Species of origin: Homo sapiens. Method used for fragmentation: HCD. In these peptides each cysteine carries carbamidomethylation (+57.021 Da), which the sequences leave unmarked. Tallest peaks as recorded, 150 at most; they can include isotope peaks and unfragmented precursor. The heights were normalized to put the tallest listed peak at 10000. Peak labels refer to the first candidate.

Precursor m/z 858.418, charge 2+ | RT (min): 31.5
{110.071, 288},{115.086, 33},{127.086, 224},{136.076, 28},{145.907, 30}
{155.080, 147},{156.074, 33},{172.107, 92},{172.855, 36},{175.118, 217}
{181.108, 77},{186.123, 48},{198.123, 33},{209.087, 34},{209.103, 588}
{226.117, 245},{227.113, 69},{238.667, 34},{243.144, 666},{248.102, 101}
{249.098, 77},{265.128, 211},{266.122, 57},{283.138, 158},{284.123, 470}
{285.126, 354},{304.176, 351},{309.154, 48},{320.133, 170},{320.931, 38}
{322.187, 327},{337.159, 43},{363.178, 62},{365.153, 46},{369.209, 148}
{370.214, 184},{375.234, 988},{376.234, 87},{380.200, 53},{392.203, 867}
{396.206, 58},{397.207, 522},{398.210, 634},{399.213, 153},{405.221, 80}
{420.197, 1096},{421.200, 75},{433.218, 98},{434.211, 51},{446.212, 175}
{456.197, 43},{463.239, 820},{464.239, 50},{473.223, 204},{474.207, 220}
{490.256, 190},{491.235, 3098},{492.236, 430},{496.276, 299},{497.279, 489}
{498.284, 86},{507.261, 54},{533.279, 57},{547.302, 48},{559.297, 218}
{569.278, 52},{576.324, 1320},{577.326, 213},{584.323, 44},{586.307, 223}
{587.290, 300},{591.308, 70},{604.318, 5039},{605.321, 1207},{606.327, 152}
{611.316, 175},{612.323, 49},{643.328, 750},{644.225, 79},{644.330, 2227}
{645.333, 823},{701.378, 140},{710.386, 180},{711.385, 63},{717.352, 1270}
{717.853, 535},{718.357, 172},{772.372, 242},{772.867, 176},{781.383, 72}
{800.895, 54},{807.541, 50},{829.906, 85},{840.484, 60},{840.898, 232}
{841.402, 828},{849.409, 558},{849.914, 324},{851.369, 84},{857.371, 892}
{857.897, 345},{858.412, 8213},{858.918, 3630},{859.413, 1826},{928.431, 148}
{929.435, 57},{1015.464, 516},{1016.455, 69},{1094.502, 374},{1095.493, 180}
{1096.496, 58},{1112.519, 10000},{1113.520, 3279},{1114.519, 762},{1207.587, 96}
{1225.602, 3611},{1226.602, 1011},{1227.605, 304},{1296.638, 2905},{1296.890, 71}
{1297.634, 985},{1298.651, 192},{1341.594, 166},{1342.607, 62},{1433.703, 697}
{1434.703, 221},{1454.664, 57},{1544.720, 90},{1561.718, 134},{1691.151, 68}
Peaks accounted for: y1 +R at 175.12, y3 +LS at 375.23, y4 +D at 490.26, y5 +T at 591.31, y7 +SY at 841.40, y8 +S at 928.43, y9 +S at 1015.46, y10 +P at 1112.52, y11 +L at 1225.60, y12 +A at 1296.64, y13 +H at 1433.70, y13^2+ at 717.35, y14^2+ +Q at 781.38, y15^2+ +P at 829.91, b2 +GP at 155.08, b3 +Q at 283.14, b4 +H at 420.20, b5 +A at 491.24, b6 +L at 604.32, b13 at 1341.59, y10-H2O at 1094.50, y11-H2O at 1207.59, y14-NH3 at 1544.72, y14-H2O^2+ at 772.37, b3-H2O at 265.13, b5-H2O at 473.22, b5-NH3 at 474.21, b6-H2O at 586.31, b6-NH3 at 587.29, a2 at 127.09, a4 at 392.20, a5 at 463.24, a6 at 576.32, precursor-H2O^2+ at 849.41, precursor^2+ at 858.41, internal HA-CO at 181.11, internal PQ-CO at 198.12, internal HA at 209.10, internal PQ at 226.12, internal QH at 266.12, internal HAL at 322.19, internal QHA at 337.16, internal PQH at 363.18, internal ALPS at 369.21, internal PQHA at 434.21, H immonium at 110.07, Y immonium at 136.08, y3 isotope at 376.23, b4 isotope at 421.20, a5 isotope at 464.24, b5 isotope at 492.24, a6 isotope at 577.33, b6 isotope at 605.32, b6 2nd isotope at 606.33, y13^2+ isotope at 717.85, y13^2+ 2nd isotope at 718.36, precursor-H2O^2+ isotope at 849.91, precursor^2+ isotope at 858.92, precursor^2+ 2nd isotope at 859.41, y8 isotope at 929.44, y10 isotope at 1113.52, y10 2nd isotope at 1114.52, y11 isotope at 1226.60, y11 2nd isotope at 1227.61, y12 isotope at 1297.63, b13 isotope at 1342.61, y13 isotope at 1434.70
Proposed sequence: GPQHALPSSSYTDLSR - firm
Protein match: Peroxisome proliferator-activated receptor delta (PPARD, Q03181) | Residues: 32-47 | Organism: Homo sapiens | Neutral mass: 1714.821 Da